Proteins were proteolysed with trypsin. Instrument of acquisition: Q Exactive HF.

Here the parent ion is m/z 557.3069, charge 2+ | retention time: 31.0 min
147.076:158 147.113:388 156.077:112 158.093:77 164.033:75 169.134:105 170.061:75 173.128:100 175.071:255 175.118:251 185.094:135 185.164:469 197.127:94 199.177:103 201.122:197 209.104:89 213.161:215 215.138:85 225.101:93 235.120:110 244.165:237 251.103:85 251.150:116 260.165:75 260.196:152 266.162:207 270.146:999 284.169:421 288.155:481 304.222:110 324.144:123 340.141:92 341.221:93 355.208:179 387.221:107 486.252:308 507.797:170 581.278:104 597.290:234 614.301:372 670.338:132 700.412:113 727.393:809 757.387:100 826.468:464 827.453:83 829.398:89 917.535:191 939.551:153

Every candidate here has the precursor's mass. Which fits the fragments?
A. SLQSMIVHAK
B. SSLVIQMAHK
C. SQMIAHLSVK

Pick B, SSLVIQMAHK. How many b and y ions does each candidate match? 3 for A, 11 for B and 1 for C.

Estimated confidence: 99%
Interpreted peaks: y1 (147.11), y2 (284.17), y3 (355.21), y4 (486.25), y5 (614.30), y6 (727.39), y7 (826.47), y8 (939.55), b2 (175.07), b3 (288.16), b4 (387.22), y2-H2O (266.16), y5-NH3 (597.29), b3-H2O (270.15), a2 (147.08), a3 (260.17), internal SL-CO (173.13), internal LV-CO (185.16), internal SL (201.12), internal AH (209.10), internal LV (213.16), internal MAH (340.14)